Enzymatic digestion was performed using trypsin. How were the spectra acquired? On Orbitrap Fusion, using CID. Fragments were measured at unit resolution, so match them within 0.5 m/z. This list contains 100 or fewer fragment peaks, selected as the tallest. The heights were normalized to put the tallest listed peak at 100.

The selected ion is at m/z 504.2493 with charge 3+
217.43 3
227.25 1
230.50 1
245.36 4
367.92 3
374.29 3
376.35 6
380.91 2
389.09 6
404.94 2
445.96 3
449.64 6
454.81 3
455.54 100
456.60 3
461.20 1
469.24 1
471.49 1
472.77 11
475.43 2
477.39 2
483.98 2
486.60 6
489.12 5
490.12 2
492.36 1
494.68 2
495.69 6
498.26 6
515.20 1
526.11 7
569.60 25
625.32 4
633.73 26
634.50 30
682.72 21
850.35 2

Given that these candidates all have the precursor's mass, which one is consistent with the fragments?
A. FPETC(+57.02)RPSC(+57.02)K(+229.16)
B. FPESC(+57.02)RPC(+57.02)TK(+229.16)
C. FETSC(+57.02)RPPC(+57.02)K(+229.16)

B = FPESC(+57.02)RPC(+57.02)TK(+229.16).

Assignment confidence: firm, 99%
Assignments:
376.35	y1
367.92	y4^2
445.96	y5^2
526.11	y6^2
569.60	y7^2
633.73	y8^2
682.72	y9^2
455.54	y9^3
245.36	b2
374.29	b3